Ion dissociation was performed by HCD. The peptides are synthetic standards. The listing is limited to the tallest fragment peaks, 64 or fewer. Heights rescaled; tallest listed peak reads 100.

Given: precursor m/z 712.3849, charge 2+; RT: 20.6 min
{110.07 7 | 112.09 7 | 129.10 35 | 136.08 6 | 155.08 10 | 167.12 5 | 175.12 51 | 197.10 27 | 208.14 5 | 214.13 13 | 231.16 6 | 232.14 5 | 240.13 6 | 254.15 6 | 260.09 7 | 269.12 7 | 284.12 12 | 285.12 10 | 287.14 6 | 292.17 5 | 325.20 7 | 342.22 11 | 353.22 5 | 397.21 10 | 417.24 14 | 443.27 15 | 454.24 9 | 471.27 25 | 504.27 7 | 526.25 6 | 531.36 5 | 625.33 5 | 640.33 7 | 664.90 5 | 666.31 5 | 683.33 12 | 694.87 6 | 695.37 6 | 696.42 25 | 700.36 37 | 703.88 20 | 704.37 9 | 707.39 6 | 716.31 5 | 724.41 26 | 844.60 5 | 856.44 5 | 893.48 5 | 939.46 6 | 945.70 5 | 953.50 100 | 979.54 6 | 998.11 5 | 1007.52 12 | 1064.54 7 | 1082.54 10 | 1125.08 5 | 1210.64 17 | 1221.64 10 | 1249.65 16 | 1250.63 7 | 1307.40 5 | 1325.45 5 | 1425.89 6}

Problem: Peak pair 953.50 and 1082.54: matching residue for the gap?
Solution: The residue mass of glutamate (E) is 129.04, which matches the gap of 129.04.

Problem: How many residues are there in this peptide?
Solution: Number of residues: 13.

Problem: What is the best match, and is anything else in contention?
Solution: GRKEPGVPGELER - 0.99

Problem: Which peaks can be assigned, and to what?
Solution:
y9 953.50
y1 175.12
y6 700.36
b2-17 197.10
b7 724.41
a7 696.42
b4 471.27
parent-17^2+ 703.88
y11 1210.64
b12 1249.65
a4 443.27
y3 417.24
b2 214.13
internal-EPG 284.12
y6-17 683.33
b10 1007.52
b3 342.22
internal-PGEL 397.21
internal-PG 155.08
y10 1082.54
b4-17 454.24
y10-18 1064.54
b3-17 325.20
Imm-R-17 112.09
b10^2+ 504.27
b7-17 707.39
internal-PGELE 526.25
internal-PGV 254.15
y2-17 287.14
b6 625.33
y8 856.44

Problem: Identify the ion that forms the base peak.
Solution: At m/z 953.50 the ion is y9, which denotes the last 9 residues (PGVPGELER), charge 1+.